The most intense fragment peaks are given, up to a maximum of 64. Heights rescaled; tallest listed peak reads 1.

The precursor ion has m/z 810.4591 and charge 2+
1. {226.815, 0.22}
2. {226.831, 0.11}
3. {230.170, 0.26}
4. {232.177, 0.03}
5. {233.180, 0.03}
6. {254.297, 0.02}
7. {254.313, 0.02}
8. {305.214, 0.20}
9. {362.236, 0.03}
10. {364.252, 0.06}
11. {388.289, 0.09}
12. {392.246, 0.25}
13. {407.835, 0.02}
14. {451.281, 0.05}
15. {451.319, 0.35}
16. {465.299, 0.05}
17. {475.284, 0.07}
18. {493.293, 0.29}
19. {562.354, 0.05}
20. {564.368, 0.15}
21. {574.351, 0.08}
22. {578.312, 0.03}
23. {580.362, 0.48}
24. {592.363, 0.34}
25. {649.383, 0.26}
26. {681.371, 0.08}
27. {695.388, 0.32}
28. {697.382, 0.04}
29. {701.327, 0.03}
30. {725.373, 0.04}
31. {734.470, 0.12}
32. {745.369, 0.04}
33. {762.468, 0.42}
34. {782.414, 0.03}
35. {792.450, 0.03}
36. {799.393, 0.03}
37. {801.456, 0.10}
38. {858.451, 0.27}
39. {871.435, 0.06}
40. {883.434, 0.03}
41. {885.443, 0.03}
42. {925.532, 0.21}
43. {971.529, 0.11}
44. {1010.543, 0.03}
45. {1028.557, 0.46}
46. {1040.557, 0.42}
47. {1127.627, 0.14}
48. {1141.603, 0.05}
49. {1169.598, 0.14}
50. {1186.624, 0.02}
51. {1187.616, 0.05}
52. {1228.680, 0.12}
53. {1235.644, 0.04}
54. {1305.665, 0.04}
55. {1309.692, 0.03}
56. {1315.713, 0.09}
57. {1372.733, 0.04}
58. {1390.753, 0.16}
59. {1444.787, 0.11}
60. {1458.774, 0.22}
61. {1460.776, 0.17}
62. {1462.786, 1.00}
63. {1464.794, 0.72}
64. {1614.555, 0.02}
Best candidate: [+304.2071]-STVGLYDEK[+304.2071]
Assignment confidence: 99%
PTMs: a TMTpro tag on the N-terminus and a TMTpro tag on K9
Elemental formula: C60[13C]14H120N12[15N]4O23
Monoisotopic mass: 1618.9063 Da
Error: -1.7 ppm
Matched intensity: 57%
Backbone bonds with an ion: 8 of 8
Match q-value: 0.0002
Measured neutral mass: 1618.904 Da
Order not shown by the fragments: none
Peaks accounted for:
ion	m/z
y1	451.319
y2	580.362
y3	695.388
y4	858.451
y5	971.529
y6	1028.557
y7	1127.627
y8	1228.680
b1	392.246
b2	493.293
b3	592.363
b4	649.383
b5	762.468
b6	925.532
b7	1040.557
b8	1169.598
y2-H2O	562.354
y6-H2O	1010.543
b2-H2O	475.284
b3-H2O	574.351
a1	364.252
a2	465.299
a3	564.368
a5	734.470
a8	1141.603
prec-H2O++	801.456
intact tag	305.214

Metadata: The sample under study is from Bdellovibrio bacteriovorus HD100. The sample: strain: HD100 and K-12 MG1655; material: cell pellet; genotype: wild type; medium: Ca/HEPES buffer. Protein digestion was performed with trypsin. Instrument = Orbitrap Fusion Lumos.